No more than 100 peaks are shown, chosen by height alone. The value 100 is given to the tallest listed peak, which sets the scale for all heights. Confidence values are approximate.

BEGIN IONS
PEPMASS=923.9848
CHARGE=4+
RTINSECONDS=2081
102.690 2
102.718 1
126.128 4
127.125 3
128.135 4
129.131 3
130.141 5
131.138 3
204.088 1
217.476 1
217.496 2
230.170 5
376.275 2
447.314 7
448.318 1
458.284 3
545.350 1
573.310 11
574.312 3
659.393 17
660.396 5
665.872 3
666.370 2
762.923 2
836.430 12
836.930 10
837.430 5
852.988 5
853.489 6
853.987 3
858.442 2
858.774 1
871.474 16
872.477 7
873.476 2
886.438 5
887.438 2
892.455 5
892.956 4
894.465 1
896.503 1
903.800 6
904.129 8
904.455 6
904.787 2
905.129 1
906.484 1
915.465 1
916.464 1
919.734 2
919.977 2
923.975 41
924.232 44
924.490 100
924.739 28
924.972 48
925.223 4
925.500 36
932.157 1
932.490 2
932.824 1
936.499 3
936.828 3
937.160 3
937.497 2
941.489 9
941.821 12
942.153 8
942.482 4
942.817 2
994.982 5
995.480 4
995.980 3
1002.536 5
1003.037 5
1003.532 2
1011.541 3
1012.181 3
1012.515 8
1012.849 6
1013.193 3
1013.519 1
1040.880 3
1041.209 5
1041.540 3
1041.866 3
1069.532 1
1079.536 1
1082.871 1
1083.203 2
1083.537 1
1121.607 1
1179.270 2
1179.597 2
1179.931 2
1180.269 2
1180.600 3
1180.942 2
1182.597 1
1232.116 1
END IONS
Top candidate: [TMT6plex]-IDDPTDSK[TMT6plex]PEDW[Oxidation]DK[TMT6plex]PEHIPDPDAK[TMT6plex]
Match confidence: favoured
Neutral mass: 3691.910 Da
Annotation: tag reporter = 126.128; tag reporter = 127.125; tag reporter = 128.135; tag reporter = 129.131; tag reporter = 130.141; tag reporter = 131.138; whole tag = 230.170; y1+ = 376.275; y2+ = 447.314; y2+ 13C = 448.318; b2+ = 458.284; b3+ = 573.310; b3+ 13C = 574.312; y4+ = 659.393; y4+ 13C = 660.396; b8++ = 665.872; b8++ 13C = 666.370; b11++ = 836.430; b11++ 13C = 836.930; b11++ 13C2 = 837.430; y11++ = 852.988; y11++ 13C = 853.489; y11++ 13C2 = 853.987; a6+ = 858.442; y6+ = 871.474; y6+ 13C = 872.477; y6+ 13C2 = 873.476; b6+ = 886.438; b6+ 13C = 887.438; b17+++ = 903.800; b17+++ 13C = 904.129; p-NH3++++ = 919.734; p-NH3++++ 13C = 919.977; y18+++ = 936.499; y18+++ 13C = 936.828; y18+++ 13C2 = 937.160; y18+++ 13C3 = 937.497; b18+++ = 941.489; b18+++ 13C = 941.821; b18+++ 13C2 = 942.153; b18+++ 13C3 = 942.482; b13++ = 994.982; b13++ 13C = 995.480; b13++ 13C2 = 995.980; y13-H2O++ = 1002.536; y13-H2O++ 13C = 1003.037; y13-H2O++ 13C2 = 1003.532; y13++ = 1011.541; b20+++ = 1012.181; b20+++ 13C = 1012.515; b20+++ 13C2 = 1012.849; b20+++ 13C3 = 1013.193; y21+++ = 1040.880; y21+++ 13C = 1041.209; y21+++ 13C2 = 1041.540; y21+++ 13C3 = 1041.866; b22+++ = 1082.871; b22+++ 13C = 1083.203; b22+++ 13C2 = 1083.537; y8+ = 1121.607

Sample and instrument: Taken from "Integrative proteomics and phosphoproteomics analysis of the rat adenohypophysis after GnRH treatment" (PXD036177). The biological source of the sample is Rattus norvegicus. Sample conditions: material: adenohypophysis; multiplexed conditions: negative control and GnRH (gonadorelin) treated. Proteolysis: trypsin. For these measurements the instrument was Q Exactive HF and fragmentation was done by HCD.